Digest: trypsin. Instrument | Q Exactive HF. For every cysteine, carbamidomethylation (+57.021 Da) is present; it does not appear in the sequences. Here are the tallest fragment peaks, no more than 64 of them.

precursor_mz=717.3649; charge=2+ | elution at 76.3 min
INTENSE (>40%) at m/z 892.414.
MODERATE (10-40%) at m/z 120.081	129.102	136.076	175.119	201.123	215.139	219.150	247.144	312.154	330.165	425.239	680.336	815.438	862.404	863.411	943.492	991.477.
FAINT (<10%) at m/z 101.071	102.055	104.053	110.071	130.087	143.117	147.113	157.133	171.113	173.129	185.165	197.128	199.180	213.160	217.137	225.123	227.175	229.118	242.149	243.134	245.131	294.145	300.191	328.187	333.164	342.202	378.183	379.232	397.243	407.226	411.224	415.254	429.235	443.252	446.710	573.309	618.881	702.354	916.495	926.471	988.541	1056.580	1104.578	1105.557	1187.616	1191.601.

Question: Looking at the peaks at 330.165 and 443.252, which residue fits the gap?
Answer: Gap 113.087: leucine or isoleucine (L/I), residue mass 113.084.

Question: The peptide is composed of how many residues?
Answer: Its length is 13 residues.

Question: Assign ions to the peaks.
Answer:
- y1, 175.119
- y6, 680.336
- y8, 892.414
- y8 2+, 446.710
- y9, 991.477
- y10, 1104.578
- y11, 1191.601
- b2, 243.134
- b3, 330.165
- b4, 443.252
- b2-H2O, 225.123
- b3-H2O, 312.154
- b4-H2O, 425.239
- a1, 102.055
- a2, 215.139
- a4, 415.254
- LS-CO internal, 173.129
- LV-CO internal, 185.165
- VP internal, 197.128
- LS internal, 201.123
- LV internal, 213.160
- SLV internal, 300.191
- SLVP internal, 397.243
- Imm-F, 120.081

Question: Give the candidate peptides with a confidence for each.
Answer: ELSLVPDAATFDR
Match probability: 0.99
Likely interfering peptide: VFMLQLENNGLR, charge 2, m/z 717.38; its peaks: b2 247.144, b3 378.183, y5 573.309, y6 702.354, y7 815.438, y8 943.492, y9 1056.580, y10 1187.616